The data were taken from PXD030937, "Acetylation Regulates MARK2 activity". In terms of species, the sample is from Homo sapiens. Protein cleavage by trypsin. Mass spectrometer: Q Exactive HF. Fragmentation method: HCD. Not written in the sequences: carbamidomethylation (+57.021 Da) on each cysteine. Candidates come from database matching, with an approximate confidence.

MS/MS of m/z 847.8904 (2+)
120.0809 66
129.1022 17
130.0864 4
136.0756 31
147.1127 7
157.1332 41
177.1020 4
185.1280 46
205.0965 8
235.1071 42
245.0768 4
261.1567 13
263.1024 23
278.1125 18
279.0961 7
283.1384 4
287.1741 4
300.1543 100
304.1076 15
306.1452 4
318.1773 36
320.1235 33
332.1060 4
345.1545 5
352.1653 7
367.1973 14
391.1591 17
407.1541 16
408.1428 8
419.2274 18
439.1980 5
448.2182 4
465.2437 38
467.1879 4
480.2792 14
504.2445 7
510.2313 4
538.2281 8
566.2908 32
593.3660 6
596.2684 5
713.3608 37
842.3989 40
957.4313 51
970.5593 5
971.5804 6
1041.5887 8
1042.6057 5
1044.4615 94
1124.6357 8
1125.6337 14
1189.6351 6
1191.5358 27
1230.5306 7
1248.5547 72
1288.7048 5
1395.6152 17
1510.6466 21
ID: IADFGFSN[Deamidated]EFTFGNK, probability 99%
Elemental formula: C79H107N17O25
Precursor error: +2.3 ppm
Bonds covered: 13 of 14
From protein: Serine/threonine-protein kinase MARK2 (MARK2, Q7KZI7)
Location: 191-205
Assigned peaks: {"147.11": "y1 +K", "261.16": "y2 +N", "318.18": "y3 +G", "465.24": "y4 +F", "566.29": "y5 +T", "713.36": "y6 +F", "842.40": "y7 +E", "957.43": "y8 +N[Deamidated]", "1044.46": "y9 +S", "1191.54": "y10 +F", "596.27": "y10++", "1248.55": "y11 +G", "1395.62": "y12 +F", "1510.65": "y13 +D", "185.13": "b2 +IA", "300.15": "b3 +D", "504.24": "b5 +FG", "1230.53": "b11", "129.10": "y1-H2O", "130.09": "y1-NH3", "448.22": "y4-NH3", "157.13": "a2", "177.10": "internal FG-CO", "205.10": "internal FG", "235.11": "internal FS", "245.08": "internal N[Deamidated]E", "263.10": "internal DF", "306.15": "internal TFG", "320.12": "internal DFG", "332.11": "internal SN[Deamidated]E", "352.17": "internal FGF", "391.16": "internal ADFG", "407.15": "internal GFSN[Deamidated]", "439.20": "internal FGFS", "120.08": "imm. F"}